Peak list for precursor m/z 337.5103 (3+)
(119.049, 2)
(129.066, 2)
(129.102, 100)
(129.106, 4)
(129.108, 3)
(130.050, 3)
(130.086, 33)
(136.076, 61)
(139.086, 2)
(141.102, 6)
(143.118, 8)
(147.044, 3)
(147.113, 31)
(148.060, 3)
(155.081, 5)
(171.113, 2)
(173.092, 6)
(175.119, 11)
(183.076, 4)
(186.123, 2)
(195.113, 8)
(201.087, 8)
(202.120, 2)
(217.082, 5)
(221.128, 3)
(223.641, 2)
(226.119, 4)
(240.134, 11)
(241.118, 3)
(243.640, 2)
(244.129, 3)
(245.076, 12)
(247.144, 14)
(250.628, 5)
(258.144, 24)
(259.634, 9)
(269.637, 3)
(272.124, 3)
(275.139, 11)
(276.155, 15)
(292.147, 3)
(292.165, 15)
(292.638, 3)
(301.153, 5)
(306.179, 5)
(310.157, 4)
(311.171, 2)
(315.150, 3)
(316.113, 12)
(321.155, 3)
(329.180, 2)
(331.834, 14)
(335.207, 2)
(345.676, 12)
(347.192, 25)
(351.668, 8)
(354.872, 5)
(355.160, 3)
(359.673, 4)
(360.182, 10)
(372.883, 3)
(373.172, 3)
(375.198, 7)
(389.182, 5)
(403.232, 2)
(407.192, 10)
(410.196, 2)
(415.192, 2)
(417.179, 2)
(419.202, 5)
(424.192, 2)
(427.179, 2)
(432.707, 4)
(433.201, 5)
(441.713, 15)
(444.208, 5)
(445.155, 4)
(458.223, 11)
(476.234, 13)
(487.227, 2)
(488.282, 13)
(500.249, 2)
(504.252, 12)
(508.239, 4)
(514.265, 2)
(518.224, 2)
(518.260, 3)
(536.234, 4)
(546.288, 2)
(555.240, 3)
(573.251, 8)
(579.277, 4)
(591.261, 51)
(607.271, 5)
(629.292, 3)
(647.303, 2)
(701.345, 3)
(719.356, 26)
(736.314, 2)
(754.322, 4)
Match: KYKDEAEK
Confidence: 0.99
Modified residues: none
Theoretical neutral mass: 1009.5080 Da
Mass error: +1.0 ppm
Share of listed intensity explained: 70%
Bond coverage: 7 of 7
Source protein: Nebulette (NEBL, O76041)
Residues whose order the peaks leave open: none
Interpreted peaks: y1-18 129.10 | y1-17 130.09 | imm Y 136.08 | y1 147.11 | internal-EA-28 173.09 | internal-EA-18 183.08 | internal-EA 201.09 | b3-17^2 202.12 | internal-DE-28 217.08 | internal-KD 244.13 | internal-DE 245.08 | y2-18 258.14 | b4-17^2 259.63 | b2-17 275.14 | y2 276.16 | b2 292.17 | internal-DEA 316.11 | y3-18 329.18 | precursor-17^3 331.83 | y3 347.19 | y6-17^2 351.67 | internal-KDE-18 355.16 | b6-17^2 359.67 | y6^2 360.18 | internal-KDE 373.17 | b3-17 403.23 | internal-YKD 407.19 | b7-17^2 424.19 | b7^2 432.71 | y7-17^2 433.20 | y7^2 441.71 | internal-KDEA 444.21 | internal-DEAE 445.16 | y4-18 458.22 | y4 476.23 | b4-17 518.26 | internal-YKDE 536.23 | y5-18 573.25 | y5 591.26 | b5-17 647.30 | y6-18 701.35 | y6 719.36

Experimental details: The sample comes from Homo sapiens. Sample conditions: clinical group: histologically normal; time: adult; material: heart; extract: SDS-PAGE gel protein fractionation; method: gel fractionation, LTQ Orbitrap Elite; fraction: 07. The peptides result from digestion with trypsin. Fragmentation mode: HCD.